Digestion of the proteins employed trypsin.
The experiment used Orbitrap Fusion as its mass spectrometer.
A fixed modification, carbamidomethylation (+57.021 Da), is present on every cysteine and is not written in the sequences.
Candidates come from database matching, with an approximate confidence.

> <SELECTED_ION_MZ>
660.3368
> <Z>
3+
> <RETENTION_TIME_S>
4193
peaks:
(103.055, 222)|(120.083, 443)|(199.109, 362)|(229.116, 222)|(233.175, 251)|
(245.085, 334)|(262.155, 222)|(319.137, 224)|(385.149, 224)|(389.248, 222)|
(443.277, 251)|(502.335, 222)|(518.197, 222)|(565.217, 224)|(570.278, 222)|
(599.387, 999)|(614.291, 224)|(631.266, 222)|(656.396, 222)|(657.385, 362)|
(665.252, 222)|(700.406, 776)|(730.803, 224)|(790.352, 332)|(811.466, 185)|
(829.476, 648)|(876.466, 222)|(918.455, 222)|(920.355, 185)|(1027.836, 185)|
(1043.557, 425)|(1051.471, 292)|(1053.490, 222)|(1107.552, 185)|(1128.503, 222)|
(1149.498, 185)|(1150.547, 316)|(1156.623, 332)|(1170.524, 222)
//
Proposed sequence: FLDENGFLDVETPILTR 0.90
Modifications: none
Calculated mass: 1978.0048 Da
Precursor mass error: -8.2 ppm
Backbone bonds with an ion: 6 of 16
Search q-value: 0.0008
Measured neutral mass: 1977.989 Da
Ions assigned: 120.08 (immonium F), 319.14 (internal-NGF), 389.25 (y3), 502.34 (y4), 599.39 (y5), 811.47 (y7-H2O), 829.48 (y7), 1043.56 (y9), 1051.47 (b9), 1150.55 (b10)